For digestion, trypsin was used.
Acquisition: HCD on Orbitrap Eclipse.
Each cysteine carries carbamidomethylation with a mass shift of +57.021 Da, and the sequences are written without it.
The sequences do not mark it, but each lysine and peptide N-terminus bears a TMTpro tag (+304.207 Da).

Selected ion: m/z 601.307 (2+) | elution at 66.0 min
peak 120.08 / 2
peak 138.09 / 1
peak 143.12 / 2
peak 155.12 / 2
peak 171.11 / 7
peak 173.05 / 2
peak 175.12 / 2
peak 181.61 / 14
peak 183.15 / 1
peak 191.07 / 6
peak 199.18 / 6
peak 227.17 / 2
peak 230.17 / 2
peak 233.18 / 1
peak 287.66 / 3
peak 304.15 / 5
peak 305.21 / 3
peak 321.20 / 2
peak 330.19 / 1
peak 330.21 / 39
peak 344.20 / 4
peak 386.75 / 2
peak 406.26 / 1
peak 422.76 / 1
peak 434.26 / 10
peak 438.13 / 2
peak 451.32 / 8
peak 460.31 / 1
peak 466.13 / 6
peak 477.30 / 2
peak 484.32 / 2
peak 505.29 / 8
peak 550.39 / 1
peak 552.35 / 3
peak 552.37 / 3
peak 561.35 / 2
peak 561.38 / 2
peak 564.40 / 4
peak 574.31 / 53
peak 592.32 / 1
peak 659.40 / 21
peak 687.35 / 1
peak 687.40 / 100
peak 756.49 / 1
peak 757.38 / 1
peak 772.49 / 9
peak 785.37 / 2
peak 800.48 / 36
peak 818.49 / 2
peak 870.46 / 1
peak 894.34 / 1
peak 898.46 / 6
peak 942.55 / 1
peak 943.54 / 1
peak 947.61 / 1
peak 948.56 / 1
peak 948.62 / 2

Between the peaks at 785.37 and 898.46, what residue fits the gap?
The gap is 113.09, which matches leucine or isoleucine (L/I), residue mass 113.08.

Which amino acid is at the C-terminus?
The residue is aspartate (D).

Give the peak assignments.
| m/z | ion |
|---|---|
| 143.12 | int LG-CO |
| 171.11 | int LG |
| 173.05 | y2-H2O |
| 191.07 | y2 |
| 199.18 | int IL-CO |
| 227.17 | int IL |
| 304.15 | y3 |
| 305.21 | tag ion |
| 406.26 | a1 |
| 434.26 | b1 |
| 477.30 | a2 |
| 505.29 | b2 |
| 574.31 | b3-H3PO4 |
| 687.40 | b4-H3PO4 |
| 757.38 | a4 |
| 785.37 | b4 |
| 800.48 | b5-H3PO4 |
| 898.46 | b5 |

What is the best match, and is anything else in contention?
EAS[Phospho]ILLGD
P(correct): 99%